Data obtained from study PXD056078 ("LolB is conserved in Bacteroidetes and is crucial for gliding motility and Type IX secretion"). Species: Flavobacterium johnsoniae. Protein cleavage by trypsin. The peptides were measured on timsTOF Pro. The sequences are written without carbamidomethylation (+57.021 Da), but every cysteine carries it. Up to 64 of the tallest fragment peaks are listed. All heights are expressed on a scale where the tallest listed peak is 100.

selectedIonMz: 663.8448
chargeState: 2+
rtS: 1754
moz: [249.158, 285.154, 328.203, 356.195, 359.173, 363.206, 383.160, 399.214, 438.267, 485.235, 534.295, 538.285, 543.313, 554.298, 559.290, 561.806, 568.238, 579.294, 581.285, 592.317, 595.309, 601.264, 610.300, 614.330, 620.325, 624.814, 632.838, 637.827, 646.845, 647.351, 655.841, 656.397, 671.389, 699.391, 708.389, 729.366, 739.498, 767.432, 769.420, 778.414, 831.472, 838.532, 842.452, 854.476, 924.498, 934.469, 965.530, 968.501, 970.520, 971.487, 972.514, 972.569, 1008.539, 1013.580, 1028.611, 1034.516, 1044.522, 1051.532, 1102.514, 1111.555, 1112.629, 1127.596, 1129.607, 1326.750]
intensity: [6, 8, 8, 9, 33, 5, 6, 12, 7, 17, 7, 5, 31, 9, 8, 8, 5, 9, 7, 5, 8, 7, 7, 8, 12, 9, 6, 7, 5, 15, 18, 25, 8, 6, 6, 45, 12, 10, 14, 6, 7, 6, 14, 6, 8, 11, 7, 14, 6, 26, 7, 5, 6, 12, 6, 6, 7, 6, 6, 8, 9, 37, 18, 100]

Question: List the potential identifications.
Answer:
* AQGVELKQNPGW (0.99)

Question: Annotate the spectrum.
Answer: 729.366 y6 | 1127.596 y10 | 359.173 y3 | 971.487 y8 | 485.235 b5 | 842.452 y7 | 968.501 b9 | 356.195 b4 | 285.154 internal-QGV | 561.806 b11++ | 581.285 b6-NH3 | 601.264 y5 | 854.476 b8